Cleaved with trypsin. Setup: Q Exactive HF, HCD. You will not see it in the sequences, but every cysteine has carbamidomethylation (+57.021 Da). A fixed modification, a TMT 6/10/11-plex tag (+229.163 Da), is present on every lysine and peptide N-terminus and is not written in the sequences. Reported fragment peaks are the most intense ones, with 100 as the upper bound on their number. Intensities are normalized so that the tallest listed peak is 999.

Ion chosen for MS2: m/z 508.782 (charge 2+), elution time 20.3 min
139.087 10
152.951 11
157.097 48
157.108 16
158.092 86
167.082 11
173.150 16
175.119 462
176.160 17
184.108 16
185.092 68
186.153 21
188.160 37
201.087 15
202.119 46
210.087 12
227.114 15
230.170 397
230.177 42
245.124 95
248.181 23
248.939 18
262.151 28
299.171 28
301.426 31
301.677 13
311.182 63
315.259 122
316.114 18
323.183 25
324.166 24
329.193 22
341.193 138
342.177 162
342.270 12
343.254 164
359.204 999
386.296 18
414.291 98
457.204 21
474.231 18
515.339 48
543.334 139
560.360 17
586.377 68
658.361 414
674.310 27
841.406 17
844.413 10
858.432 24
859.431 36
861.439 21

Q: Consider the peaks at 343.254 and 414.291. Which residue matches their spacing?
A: Spacing 71.037 -> alanine (A), residue mass 71.037.

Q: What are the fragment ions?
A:
175.119  y1 +R
262.151  y2 +S
359.204  y3 +P
474.231  y4 +D
674.310  y6 +AE
343.254  b1 +I
414.291  b2 +A
543.334  b3 +E
658.361  b4 +D
157.108  y1-H2O
158.092  y1-NH3
245.124  y2-NH3
341.193  y3-H2O
342.177  y3-NH3
457.204  y4-NH3
315.259  a1
386.296  a2
515.339  a3
157.097  internal PS-CO
167.082  internal PS-H2O
185.092  internal PS
201.087  internal AE
316.114  internal AED
230.170  cleaved tag

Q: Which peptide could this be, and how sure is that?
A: {"IAEDPSR": "90%", "LAEDPSR": "5%"}

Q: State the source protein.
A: Ryanodine receptor 2 (Ryr2, E9Q401), residues 2352 to 2358; it is shared, with other genes numbering 1.